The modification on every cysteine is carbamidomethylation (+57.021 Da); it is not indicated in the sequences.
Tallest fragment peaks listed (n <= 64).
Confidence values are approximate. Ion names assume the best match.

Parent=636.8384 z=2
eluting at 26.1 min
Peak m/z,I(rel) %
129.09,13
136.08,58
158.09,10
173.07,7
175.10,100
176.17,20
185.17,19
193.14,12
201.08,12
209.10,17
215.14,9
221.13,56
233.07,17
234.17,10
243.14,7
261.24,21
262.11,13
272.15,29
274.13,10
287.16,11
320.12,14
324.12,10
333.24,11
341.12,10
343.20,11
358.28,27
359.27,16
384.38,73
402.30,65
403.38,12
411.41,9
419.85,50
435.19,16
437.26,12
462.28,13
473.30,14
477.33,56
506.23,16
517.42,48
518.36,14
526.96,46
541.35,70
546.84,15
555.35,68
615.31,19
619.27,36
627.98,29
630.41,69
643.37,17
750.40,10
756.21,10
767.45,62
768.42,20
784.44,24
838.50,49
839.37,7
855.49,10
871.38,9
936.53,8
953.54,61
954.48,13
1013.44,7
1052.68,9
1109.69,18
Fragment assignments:
y1 +R 175.10
y2 +V 274.13
y3 +K 402.30
y4 +D 517.42
y5 +I 630.41
y6 +H 767.45
y7 +A 838.50
y7(2+) 419.85
y8 +D 953.54
y8(2+) 477.33
y9 +V 1052.68
y9(2+) 526.96
y10 +G 1109.69
y10(2+) 555.35
b2 +YG 221.13
b3 +V 320.12
b4 +D 435.19
b5 +A 506.23
b6 +H 643.37
b8 +ID 871.38
y1-NH3 158.09
y6-NH3 750.40
y8-NH3 936.53
a2 193.14
a6 615.31
y6(2+) or y3-H2O 384.38
p-H2O(2+) 627.98
y3 13C 403.38
y4 13C 518.36
y6 13C 768.42
y7 13C 839.37
y8 13C 954.48
Shortlist: {"YGVDAHIDKVR": "99%"}
Mods: none
Molecular formula: C56H89N17O17
Matched intensity: 65%
Bond coverage: 10 of 10
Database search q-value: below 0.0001
From protein: Pyridine nucleotide-disulfide oxidoreductase dimerization region (gorA, I7G0D4)
Protein positions: 66-76
Taxon: Mycolicibacterium smegmatis
Residues whose order the peaks leave open: none

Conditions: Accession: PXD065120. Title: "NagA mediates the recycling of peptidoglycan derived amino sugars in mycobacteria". Source organism: Mycolicibacterium smegmatis. Conditions of this sample: material: whole cells; medium: Middlebrook 7H9; time: mid-exponential phase (OD600 0.8); genotype: wild type. Cleavage enzyme: trypsin. Spectra were acquired on Orbitrap Fusion. Fragment m/z values are accurate only to about 0.5.